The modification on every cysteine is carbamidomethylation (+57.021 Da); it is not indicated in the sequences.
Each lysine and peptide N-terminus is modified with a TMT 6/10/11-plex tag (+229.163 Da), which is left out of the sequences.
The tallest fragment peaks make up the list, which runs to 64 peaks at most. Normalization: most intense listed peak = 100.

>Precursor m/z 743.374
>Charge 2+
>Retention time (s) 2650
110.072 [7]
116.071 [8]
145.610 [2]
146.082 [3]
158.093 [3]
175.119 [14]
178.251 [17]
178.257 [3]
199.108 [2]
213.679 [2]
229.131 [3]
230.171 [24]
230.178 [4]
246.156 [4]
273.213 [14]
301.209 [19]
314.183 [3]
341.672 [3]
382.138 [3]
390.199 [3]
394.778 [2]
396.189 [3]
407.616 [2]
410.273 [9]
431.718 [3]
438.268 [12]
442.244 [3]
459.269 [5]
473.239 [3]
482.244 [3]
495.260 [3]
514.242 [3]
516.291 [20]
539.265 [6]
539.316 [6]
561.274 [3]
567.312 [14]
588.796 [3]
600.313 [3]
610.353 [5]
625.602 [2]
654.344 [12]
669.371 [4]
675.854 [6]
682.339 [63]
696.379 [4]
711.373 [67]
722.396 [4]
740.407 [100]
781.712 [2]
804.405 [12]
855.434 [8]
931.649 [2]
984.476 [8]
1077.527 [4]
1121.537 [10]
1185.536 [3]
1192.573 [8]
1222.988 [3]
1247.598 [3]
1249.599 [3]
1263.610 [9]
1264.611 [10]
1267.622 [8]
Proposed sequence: AHEDPTM(ox)NVAR (prob. 0.98)
Elemental formula: C58[13C]4H101N18[15N]O21S | Theoretical neutral mass: 1484.7245 Da | Matched intensity: 72% | Cleavages seen: 8 of 10 | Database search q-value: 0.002 | Protein match: 4-phytase (Dhaf_0453, B8G1Z7) | Protein positions: 442-452 | Taxon: Desulfitobacterium hafniense | Neutral mass: 1484.733 Da
Explained peaks: 175.119 -> y1 | 246.156 -> y2 | 459.269 -> y4 | 804.405 -> y7 | 1185.536 -> y10 | 301.209 -> b1 | 438.268 -> b2 | 567.312 -> b3 | 682.339 -> b4 | 390.199 -> b5^2+ | 514.242 -> b7^2+ | 158.093 -> y1-NH3 | 229.131 -> y2-NH3 | 442.244 -> y4-NH3 | 740.407 -> y7-CH4SO | 855.434 -> y8-CH4SO | 984.476 -> y9-CH4SO | 1121.537 -> y10-CH4SO | 431.718 -> b6-H2O^2+ | 1077.527 -> b8-CH4SO | 273.213 -> a1 | 410.273 -> a2 | 539.316 -> a3 | 654.344 -> a4 | 711.373 -> precursor-CH4SO^2+ | 382.138 -> HED internal | 110.072 -> immonium H | 230.171 -> intact tag

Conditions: The sample under study is from Desulfitobacterium hafniense DCB-2. Sample details: strain: DCB-2; material: cells; extract: OFF-Gel peptide fraction; fraction: 05. Proteins were proteolysed with trypsin. Acquired on Orbitrap Fusion Lumos with HCD.